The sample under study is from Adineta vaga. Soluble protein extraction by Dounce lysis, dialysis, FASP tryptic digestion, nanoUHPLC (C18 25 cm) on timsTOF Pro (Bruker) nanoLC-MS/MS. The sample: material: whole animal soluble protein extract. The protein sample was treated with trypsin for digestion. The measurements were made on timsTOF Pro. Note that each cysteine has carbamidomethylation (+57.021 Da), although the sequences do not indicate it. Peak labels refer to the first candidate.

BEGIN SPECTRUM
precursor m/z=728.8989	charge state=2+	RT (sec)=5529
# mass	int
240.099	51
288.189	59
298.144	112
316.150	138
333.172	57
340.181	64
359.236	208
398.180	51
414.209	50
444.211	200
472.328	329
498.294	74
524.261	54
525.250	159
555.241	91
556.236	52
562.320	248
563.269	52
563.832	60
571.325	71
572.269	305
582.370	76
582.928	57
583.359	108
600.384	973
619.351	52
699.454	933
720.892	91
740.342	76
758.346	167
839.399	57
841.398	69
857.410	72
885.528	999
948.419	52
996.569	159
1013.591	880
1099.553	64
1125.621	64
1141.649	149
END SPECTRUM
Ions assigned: y3 +LAR at 359.236; y4 +L at 472.328; y5 +Q at 600.384; y6 +V at 699.454; y7 +W at 885.528; y8 +Q at 1013.591; y9 +Q at 1141.649; y9^2+ at 571.325; b3 +DSL at 316.150; b4 +Q at 444.211; b5 +Q at 572.269; b6 +W at 758.346; b7 +V at 857.410; y5-17 at 583.359; y8-17 at 996.569; y10-17^2+ at 619.351; b3-18 at 298.144; b5-17 at 555.241; b6-18 at 740.342; b7-18 at 839.399
Assignment: DSLQQWVQLLAR
Reliability: firm, 99%
Alternative assignments: n/a
Modified residues: none
Molecular formula: C65H105N19O19
Calculated mass: 1455.7834 Da
Measured neutral mass: 1455.783 Da
Order not shown by the fragments: D1-L3, L10-R12